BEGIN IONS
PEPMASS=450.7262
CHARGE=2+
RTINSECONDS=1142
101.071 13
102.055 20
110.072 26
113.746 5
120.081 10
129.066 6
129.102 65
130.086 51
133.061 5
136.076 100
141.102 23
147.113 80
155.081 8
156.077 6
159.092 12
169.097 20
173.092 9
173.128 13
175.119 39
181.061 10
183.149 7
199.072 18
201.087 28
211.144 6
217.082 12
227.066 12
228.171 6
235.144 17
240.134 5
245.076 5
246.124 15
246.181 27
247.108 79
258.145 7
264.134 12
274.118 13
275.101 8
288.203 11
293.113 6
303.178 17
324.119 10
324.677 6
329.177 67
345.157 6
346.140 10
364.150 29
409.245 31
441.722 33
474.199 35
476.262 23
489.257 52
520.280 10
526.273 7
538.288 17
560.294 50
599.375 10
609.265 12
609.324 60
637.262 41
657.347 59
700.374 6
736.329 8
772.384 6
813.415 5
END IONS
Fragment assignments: [(147.113, "y1"), (246.181, "y2"), (409.245, "y3"), (538.288, "y4"), (609.324, "y5"), (772.384, "y6"), (129.102, "y1-H2O"), (130.086, "y1-NH3"), (228.171, "y2-H2O"), (520.280, "y4-H2O"), (274.118, "b2-H2O"), (275.101, "b2-NH3"), (345.157, "b3-H2O"), (346.140, "b3-NH3"), (474.199, "b4-H2O"), (637.262, "b5-H2O"), (736.329, "b6-H2O"), (101.071, "a1"), (264.134, "a2"), (441.722, "precursor-H2O^2"), (364.150, "int. YAE"), (102.055, "Imm-E"), (136.076, "Imm-Y")]
Potential peptides:
- QYAEYVK, secure
Formula: C42H61N9O13; Intensity explained: 48%; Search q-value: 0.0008; From protein: Small ribosomal subunit protein uS3 (rpsC, P9WH37); Order not fixed by the main ion series: none

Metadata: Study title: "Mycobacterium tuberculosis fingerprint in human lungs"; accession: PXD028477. The study's record names Homo sapiens and Mycobacterium tuberculosis H37Rv. Recorded for this sample: material: exhaled breath condensate; extract: total protein, trypsin digest. Protein cleavage by trypsin. The peptides were measured on Q Exactive HF-X.